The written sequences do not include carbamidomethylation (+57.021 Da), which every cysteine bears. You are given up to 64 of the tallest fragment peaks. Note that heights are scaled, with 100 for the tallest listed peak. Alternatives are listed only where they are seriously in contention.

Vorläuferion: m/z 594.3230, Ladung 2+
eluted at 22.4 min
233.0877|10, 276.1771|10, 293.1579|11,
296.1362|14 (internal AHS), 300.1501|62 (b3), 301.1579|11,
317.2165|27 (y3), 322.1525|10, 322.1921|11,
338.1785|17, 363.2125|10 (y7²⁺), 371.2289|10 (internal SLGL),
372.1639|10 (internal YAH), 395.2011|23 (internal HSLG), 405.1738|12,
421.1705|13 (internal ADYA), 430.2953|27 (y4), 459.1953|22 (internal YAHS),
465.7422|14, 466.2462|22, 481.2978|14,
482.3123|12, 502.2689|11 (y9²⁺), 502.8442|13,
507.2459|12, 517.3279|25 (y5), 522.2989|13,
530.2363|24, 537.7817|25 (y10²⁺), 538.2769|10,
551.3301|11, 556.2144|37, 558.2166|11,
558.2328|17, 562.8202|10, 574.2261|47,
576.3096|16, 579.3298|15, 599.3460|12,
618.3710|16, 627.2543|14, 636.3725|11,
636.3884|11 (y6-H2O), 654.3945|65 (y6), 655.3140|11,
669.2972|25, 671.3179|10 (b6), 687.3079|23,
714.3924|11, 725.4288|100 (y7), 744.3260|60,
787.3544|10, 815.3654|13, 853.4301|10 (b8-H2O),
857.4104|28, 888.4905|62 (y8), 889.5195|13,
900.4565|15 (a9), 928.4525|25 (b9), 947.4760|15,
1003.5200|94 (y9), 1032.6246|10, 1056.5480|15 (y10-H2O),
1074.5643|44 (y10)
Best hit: LADYAHSLGLK
Conf.: near certain, 99%
Modified residues: none; Molecular formula: C54H86N14O16; Matched intensity: 52%; Bonds covered: 9 of 10; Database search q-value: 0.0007; From protein: Alpha-N-acetylgalactosaminidase (Naga, Q9QWR8); Protein positions: 105-115; Protein's organism: Mus musculus; Precursor neutral mass: 1186.631 Da

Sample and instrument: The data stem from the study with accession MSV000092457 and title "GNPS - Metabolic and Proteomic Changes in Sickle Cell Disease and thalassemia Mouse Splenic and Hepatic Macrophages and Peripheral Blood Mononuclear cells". Sample organism: Mus musculus. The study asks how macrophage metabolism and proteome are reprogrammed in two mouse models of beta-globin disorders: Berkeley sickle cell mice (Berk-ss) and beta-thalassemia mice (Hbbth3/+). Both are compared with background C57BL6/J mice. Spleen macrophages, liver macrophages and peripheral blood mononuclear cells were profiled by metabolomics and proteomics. The sample: material: spleen macrophages; health: beta-thalassemia; genotype: Hbbth3/+ (heterozygous beta1/beta2 globin deletion). Protein digestion was performed with trypsin. Instrument: timsTOF Pro 2.